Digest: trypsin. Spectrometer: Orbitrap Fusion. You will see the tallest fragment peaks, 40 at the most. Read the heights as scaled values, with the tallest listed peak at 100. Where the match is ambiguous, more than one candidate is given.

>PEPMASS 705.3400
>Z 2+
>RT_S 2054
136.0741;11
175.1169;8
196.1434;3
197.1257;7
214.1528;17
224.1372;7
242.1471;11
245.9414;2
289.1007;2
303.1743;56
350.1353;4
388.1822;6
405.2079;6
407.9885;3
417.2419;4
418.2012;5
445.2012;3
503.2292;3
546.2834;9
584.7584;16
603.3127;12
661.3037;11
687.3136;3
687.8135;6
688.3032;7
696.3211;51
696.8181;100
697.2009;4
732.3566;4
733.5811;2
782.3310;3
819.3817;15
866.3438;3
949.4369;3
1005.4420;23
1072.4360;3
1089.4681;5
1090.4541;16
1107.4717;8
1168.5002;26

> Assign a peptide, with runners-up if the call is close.
QLYGESEGKDQR (90%)

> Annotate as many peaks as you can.
imm. Y at 136.0741 | y1 at 175.1169 | a2 at 214.1528 | b2-H2O at 224.1372 | b2 at 242.1471 | y2 at 303.1743 | b3-NH3 at 388.1822 | b3 at 405.2079 | y3 at 418.2012 | b4-NH3 at 445.2012 | y9 2+ at 503.2292 | y10 2+ at 584.7584 | y5 at 603.3127 | p-H2O 2+ at 696.3211 | p-NH3 2+ at 696.8181 | y6 at 732.3566 | y7 at 819.3817 | y9 at 1005.4420 | b10-H2O at 1089.4681 | b10-NH3 at 1090.4541 | b10 at 1107.4717 | y10 at 1168.5002

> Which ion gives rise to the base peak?
m/z 696.8181, ion p-NH3 2+, the whole peptide after loss of ammonia.

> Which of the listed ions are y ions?
y1, y2, y3, y5, y6, y7, y9 and y10.

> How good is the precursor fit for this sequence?
Error +5.1 ppm vs. calculated m/z 705.3364.

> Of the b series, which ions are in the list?
b2, b3 and b10.